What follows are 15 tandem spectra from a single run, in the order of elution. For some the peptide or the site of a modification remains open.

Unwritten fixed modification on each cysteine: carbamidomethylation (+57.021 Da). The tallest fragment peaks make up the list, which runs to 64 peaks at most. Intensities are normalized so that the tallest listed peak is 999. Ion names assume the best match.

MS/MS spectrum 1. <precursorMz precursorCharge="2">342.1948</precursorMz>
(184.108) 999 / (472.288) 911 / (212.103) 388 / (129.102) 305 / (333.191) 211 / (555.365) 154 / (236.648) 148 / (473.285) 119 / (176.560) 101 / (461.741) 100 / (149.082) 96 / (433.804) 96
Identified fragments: -
ID: no confident match

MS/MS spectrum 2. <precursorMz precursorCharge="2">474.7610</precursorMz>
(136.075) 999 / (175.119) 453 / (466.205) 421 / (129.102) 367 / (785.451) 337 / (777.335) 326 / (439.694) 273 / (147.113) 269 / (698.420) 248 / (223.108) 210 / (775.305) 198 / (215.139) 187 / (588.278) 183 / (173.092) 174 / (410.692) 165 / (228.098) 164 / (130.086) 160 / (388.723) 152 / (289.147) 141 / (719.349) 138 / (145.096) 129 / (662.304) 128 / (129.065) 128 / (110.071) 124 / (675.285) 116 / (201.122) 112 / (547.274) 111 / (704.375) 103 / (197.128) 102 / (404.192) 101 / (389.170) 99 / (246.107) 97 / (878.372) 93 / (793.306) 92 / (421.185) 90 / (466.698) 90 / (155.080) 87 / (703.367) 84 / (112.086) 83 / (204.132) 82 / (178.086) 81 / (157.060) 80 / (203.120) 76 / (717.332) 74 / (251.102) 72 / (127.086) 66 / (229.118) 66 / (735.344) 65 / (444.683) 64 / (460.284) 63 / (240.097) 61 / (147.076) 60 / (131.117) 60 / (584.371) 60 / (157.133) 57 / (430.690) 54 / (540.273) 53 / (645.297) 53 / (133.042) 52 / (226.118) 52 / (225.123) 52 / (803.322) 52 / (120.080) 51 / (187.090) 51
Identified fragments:
* 129.102 = y1-H2O
* 130.086 = y1-NH3
* 136.075 = Y immonium
* 147.113 = y1
* 223.108 = a2
* 251.102 = b2
* 584.371 = y5
* 698.420 = y7
* 785.451 = y8
ID: YSGGPQIVK
Confidence in the match: fair

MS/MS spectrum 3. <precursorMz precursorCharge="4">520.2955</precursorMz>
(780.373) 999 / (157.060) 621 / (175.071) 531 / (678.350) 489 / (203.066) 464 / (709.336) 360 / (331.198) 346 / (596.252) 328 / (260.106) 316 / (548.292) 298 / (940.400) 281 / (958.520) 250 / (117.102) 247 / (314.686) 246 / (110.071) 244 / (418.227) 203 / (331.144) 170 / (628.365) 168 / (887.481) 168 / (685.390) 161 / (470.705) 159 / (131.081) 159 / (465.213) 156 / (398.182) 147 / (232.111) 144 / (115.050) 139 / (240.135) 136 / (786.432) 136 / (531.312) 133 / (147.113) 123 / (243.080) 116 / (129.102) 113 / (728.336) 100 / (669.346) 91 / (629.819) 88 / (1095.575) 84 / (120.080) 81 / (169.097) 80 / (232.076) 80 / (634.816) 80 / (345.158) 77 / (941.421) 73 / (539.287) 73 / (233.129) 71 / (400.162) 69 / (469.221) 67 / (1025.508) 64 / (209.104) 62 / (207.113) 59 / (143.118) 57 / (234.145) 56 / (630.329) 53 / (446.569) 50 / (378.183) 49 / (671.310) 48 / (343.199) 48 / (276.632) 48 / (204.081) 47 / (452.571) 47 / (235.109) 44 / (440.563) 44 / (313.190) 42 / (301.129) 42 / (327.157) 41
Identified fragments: -
ID: no peptide assigned
Several fragments fit a peptide of similar m/z: SDPYHATTGPLSPSK [z=3] - y1 147.113, b2 203.066, y2 234.145, y3 331.198, y4 418.227, y5 531.312, y6 628.365, y7 685.390, y8 786.432, y9 887.481, y10 958.520, y11 1095.575

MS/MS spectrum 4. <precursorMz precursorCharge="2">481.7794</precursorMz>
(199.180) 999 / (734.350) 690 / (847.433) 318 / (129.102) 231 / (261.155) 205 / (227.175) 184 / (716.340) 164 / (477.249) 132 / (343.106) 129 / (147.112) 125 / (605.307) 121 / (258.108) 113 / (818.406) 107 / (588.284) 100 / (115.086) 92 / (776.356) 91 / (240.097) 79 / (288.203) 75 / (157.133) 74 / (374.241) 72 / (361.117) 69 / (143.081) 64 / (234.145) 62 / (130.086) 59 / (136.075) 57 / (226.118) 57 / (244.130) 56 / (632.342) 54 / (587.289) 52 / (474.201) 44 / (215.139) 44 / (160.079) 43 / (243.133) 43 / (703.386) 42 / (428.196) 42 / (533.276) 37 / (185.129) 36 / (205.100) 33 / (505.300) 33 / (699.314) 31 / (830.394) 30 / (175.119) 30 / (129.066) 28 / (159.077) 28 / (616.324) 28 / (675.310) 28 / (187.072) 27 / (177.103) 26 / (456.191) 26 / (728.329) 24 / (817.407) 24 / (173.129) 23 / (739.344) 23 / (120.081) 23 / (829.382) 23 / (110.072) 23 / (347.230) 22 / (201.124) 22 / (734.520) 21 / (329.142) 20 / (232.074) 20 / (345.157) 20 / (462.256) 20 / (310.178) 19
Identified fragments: -
ID: unidentified

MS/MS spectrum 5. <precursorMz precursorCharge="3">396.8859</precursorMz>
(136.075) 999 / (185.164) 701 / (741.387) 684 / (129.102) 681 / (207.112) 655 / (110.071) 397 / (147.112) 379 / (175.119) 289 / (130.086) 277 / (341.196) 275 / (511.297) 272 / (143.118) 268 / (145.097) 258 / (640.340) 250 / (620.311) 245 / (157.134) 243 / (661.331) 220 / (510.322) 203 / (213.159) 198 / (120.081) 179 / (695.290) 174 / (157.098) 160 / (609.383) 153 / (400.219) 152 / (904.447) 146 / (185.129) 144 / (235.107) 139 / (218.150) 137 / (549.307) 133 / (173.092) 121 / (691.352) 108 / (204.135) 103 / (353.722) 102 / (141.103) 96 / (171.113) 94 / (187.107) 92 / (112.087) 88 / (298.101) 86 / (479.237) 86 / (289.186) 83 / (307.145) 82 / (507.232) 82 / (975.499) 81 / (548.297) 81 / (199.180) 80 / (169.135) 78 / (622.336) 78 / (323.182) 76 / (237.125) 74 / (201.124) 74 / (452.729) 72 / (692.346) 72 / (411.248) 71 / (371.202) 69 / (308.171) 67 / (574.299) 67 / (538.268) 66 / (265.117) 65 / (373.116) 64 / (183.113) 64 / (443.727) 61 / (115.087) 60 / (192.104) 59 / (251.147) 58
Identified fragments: -
ID: none found

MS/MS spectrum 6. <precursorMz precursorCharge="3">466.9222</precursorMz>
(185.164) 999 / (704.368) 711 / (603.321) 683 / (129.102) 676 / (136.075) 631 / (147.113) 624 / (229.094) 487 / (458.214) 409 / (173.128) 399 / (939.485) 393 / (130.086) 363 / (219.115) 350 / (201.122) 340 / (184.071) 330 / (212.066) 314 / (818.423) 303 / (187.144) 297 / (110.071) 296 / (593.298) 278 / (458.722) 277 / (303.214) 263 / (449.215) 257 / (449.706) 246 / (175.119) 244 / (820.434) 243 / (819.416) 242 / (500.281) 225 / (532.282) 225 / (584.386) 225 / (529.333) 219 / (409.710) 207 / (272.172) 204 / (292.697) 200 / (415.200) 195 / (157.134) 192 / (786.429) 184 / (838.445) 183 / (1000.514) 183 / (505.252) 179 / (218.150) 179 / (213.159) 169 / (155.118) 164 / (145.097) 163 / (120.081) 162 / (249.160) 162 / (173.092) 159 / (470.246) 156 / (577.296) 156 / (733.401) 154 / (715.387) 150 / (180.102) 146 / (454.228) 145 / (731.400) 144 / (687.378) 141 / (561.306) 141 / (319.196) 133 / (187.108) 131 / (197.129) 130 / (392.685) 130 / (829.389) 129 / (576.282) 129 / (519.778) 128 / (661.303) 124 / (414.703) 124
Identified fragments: -
ID: no peptide assigned

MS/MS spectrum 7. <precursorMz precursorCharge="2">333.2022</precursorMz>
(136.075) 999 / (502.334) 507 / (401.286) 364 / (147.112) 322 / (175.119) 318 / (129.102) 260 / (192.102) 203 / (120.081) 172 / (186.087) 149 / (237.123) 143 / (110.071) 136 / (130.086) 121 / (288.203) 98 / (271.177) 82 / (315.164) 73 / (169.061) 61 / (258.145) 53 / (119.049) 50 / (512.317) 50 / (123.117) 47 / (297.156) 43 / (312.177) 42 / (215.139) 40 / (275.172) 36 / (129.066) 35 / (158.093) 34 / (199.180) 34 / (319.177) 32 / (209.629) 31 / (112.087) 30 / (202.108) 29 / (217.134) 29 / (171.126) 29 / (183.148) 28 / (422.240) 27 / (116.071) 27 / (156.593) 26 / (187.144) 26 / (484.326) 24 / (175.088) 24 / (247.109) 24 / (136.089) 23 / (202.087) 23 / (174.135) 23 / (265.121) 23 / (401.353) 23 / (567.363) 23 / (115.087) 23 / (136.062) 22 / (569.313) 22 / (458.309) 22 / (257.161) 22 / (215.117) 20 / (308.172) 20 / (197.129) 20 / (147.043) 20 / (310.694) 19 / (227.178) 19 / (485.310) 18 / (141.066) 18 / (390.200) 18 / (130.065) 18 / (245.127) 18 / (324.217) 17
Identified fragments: -
ID: not identified

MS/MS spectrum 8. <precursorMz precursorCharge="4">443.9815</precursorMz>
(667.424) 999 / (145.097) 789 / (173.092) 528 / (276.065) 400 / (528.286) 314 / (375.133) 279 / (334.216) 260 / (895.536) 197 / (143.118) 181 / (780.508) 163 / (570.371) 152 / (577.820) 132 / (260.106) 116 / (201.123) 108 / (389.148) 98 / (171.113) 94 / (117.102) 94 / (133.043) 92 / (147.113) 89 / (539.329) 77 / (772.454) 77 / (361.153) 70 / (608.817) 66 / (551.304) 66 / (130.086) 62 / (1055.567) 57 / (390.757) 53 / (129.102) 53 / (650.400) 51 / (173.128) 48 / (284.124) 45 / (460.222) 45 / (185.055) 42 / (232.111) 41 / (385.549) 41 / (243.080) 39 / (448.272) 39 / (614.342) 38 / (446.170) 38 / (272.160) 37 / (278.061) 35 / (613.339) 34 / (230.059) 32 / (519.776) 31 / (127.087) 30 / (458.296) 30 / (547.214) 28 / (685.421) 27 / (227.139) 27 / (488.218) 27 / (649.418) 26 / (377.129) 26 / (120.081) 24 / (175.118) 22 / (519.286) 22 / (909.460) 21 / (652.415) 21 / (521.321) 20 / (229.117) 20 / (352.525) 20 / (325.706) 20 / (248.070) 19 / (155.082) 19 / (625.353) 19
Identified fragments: -
ID: not identified
Several fragments fit a peptide of similar m/z: TAVCDIPPRGLK [z=3] - y1 147.113, b2 173.092, b3 272.160, b5 547.214, y5 570.371, y6 667.424, y7 780.508, y8 895.536, y9 1055.567

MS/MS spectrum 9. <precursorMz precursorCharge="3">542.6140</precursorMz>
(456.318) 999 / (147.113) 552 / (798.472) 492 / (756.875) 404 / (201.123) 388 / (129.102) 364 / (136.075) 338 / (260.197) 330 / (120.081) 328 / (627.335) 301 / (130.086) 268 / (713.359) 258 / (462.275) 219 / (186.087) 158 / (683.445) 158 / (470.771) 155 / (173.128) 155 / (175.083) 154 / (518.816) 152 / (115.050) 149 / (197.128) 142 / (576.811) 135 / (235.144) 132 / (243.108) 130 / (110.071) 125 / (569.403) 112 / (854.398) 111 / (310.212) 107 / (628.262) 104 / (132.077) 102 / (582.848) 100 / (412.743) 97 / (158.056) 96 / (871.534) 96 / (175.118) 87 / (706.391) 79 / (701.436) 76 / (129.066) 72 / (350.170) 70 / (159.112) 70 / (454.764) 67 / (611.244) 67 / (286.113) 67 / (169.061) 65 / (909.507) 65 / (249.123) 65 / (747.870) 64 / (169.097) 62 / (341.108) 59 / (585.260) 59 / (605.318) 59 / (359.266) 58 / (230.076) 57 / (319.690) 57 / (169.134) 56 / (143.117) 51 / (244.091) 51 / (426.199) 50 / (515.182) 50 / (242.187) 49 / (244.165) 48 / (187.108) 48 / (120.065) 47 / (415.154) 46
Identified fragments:
* 120.081 = F immonium
* 136.075 = Y immonium
* 173.128 = a2
* 175.118 = y1
* 201.123 = b2
* 470.771 = y7++
* 576.811 = y9++
* 627.335 = y10++
* 713.359 = y12++
* 747.870 = y13-H2O++
* 756.875 = y13++
ID: LSGDTPDVFISYRR
Confidence in the match: good

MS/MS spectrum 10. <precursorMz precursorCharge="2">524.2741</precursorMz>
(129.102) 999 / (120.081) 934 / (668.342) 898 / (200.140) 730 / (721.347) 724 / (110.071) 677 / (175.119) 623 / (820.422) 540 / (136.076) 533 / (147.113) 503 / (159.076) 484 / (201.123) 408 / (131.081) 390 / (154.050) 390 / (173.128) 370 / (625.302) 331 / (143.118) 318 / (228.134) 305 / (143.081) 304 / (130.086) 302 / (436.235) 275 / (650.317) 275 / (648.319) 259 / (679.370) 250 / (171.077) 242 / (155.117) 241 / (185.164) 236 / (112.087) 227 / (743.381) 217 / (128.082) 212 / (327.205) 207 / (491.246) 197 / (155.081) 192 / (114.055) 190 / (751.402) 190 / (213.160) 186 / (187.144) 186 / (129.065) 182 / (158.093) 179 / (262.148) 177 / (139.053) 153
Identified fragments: -
ID: no confident match

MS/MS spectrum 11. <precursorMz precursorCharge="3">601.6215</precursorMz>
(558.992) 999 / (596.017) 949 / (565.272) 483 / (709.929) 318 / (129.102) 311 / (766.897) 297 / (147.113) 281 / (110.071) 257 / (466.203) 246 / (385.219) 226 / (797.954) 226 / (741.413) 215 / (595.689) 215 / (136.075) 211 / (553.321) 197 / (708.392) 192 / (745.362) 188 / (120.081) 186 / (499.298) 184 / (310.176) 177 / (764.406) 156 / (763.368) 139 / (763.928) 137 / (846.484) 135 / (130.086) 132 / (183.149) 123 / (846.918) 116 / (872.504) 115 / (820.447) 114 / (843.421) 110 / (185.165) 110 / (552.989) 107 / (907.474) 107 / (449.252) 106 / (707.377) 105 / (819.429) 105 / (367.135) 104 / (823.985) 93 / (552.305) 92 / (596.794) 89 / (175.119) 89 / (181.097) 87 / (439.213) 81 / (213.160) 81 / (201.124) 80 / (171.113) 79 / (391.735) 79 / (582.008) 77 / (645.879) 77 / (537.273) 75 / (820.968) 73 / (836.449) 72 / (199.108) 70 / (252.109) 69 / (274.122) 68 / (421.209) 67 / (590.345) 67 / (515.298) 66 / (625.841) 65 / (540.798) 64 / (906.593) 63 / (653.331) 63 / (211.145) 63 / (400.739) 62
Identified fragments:
* 129.102 = y1-H2O
* 130.086 = y1-NH3
* 147.113 = y1
* 274.122 = b2
* 707.377 = y6
* 763.368 = b14++
* 764.406 = y7
ID: LCNRDPEPGGATEKMK
Confidence in the match: fair

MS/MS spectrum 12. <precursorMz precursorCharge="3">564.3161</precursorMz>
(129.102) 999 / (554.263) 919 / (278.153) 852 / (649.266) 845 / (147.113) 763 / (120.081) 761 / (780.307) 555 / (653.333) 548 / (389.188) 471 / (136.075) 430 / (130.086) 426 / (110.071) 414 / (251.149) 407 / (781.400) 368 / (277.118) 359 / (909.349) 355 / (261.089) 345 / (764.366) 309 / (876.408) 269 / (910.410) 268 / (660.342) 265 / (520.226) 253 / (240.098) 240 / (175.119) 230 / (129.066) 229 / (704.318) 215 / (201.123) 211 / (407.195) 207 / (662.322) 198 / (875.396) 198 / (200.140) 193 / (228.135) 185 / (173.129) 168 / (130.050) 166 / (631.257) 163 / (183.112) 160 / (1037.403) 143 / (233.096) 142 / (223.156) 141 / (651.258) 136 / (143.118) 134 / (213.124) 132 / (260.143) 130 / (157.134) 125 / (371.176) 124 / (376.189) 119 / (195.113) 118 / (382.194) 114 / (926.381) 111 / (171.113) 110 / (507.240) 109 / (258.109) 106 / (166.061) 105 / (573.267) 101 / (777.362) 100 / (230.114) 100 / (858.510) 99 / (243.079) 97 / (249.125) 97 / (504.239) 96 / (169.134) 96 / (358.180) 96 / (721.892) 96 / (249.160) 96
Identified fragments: -
ID: no peptide assigned
Several fragments fit a peptide of similar m/z: KMEMEMEQVFEMK [z=3] - y1 147.113, b2 260.143, y2 278.153, b3 389.188, y3 407.195, b4 520.226, y4 554.263, b5 649.266, y5 653.333, b6 780.307, b7 909.349, b8 1037.403

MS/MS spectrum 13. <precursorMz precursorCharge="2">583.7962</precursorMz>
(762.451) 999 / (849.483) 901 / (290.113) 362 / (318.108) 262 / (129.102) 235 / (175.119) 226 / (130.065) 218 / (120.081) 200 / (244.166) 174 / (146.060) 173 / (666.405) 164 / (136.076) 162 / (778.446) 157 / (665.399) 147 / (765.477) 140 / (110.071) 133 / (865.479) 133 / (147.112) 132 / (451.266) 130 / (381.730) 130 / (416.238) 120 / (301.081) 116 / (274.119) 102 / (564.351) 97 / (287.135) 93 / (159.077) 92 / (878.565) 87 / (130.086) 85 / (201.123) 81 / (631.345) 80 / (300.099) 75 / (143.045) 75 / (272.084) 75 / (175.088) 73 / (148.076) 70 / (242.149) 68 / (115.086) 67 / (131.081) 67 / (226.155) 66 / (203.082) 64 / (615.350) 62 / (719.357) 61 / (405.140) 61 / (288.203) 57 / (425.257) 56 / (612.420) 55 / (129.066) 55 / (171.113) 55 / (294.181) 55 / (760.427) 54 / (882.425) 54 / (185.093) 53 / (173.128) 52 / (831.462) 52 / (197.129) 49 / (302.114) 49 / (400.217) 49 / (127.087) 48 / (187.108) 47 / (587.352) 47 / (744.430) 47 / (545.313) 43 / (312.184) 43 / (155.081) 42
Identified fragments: -
ID: no reliable match

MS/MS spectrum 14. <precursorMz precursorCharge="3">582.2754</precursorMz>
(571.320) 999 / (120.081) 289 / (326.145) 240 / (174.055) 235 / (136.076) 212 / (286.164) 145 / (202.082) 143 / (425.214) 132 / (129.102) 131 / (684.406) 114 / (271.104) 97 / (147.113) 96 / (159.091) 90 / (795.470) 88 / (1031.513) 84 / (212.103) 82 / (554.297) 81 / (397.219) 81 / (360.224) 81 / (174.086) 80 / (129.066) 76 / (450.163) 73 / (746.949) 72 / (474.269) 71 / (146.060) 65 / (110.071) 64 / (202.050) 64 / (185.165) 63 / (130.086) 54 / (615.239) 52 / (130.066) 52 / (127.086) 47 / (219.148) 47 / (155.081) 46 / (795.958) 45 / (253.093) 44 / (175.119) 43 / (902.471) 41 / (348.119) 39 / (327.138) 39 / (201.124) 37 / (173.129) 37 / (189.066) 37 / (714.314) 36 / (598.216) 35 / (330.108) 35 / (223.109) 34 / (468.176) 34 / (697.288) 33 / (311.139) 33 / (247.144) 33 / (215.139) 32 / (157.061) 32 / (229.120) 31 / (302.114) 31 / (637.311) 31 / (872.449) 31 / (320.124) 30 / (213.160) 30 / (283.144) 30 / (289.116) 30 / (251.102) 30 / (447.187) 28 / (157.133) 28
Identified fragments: -
ID: not identified

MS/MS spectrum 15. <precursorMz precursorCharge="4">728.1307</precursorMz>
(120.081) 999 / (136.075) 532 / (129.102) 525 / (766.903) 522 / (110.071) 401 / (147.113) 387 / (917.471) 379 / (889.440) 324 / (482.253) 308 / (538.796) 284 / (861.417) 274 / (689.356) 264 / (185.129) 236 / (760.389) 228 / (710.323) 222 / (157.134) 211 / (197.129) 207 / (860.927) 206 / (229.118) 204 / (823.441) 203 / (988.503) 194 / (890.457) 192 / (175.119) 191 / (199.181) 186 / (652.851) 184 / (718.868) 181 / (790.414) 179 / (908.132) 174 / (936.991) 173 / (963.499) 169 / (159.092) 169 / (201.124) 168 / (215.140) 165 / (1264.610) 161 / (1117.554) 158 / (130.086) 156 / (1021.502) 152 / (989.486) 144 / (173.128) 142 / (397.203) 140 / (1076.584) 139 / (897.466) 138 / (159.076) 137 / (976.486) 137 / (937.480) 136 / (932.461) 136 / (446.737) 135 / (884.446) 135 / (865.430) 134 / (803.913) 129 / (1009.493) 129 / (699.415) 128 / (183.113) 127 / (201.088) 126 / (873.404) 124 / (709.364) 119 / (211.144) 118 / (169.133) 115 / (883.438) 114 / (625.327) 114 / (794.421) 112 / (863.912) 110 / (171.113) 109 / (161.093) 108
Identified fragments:
* 110.071 = H immonium
* 120.081 = F immonium
* 129.102 = y1-H2O
* 130.086 = y1-NH3
* 147.113 = y1
* 157.134 = int. AL-CO
* 161.093 = a2
* 169.133 = int. PV-CO
* 171.113 = int. VA
* 185.129 = int. AL
* 197.129 = int. PV
* 201.088 = int. EA
* 201.124 = int. ID-CO
* 229.118 = int. ID
* 397.203 = b7++
* 446.737 = b8++
* 482.253 = b9++
* 538.796 = b10++
* 652.851 = b12++
* 689.356 = y5
* 760.389 = y6
* 766.903 = b14++
* 823.441 = b15++
* 860.927 = y14++
* 889.440 = y7
* 917.471 = y15++
* 963.499 = b9
* 988.503 = y8
* 1076.584 = b10
* 1117.554 = y9
* 1264.610 = y10
ID: TSDHRPVVALIDIDIFEVEAEERQK
Confidence in the match: firm

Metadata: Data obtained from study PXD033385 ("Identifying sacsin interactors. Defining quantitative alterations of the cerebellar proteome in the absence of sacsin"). Species in the dataset: Homo sapiens and Mus musculus. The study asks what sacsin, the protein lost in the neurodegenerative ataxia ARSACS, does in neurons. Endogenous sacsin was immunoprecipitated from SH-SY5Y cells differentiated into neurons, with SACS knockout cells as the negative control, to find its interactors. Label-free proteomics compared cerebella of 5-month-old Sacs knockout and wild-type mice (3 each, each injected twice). Conditions of this sample: strain: C57BL/6; material: cerebellum; genotype: wild type; extract: whole tissue lysate (8 M urea); method: Orbitrap Exploris 480. Peptides were produced with trypsin as the protease. Fragmentation was done with HCD.